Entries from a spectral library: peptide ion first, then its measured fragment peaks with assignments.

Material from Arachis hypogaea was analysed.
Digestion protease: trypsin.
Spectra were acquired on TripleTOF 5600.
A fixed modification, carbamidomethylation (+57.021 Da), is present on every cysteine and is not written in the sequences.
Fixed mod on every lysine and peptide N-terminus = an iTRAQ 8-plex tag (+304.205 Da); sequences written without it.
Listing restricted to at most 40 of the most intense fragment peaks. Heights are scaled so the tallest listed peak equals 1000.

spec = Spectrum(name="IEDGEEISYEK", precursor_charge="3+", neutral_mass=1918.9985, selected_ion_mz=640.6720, ms2={110.07: 611, 136.08: (435, "Imm-Y"), 143.11: 240, 145.10: 471, 147.11: 296, 159.10: 436, 160.09: 398, 162.10: 431, 163.10: 398, 191.10: 365, 191.12: 369, 201.18: 603, 201.19: 234, 202.18: 234, 203.19: 435, 219.19: 575, 259.10: 365, 305.21: 468, 305.22: 263, 323.22: 476, 349.23: 273, 360.20: 231, 418.29: (530, "b1"), 451.31: 408, 451.33: 362, 509.17: 240, 547.33: (363, "b2"), 580.33: 230, 580.37: (338, "y2"), 662.36: (1000, "b3"), 719.38: (306, "b4"), 743.43: (402, "y3"), 744.42: 230, 820.47: 239, 830.44: (527, "y4"), 848.43: (615, "b5"), 848.46: 267, 949.47: 362, 977.45: 563, 977.49: (533, "b6")})
Confidence: confident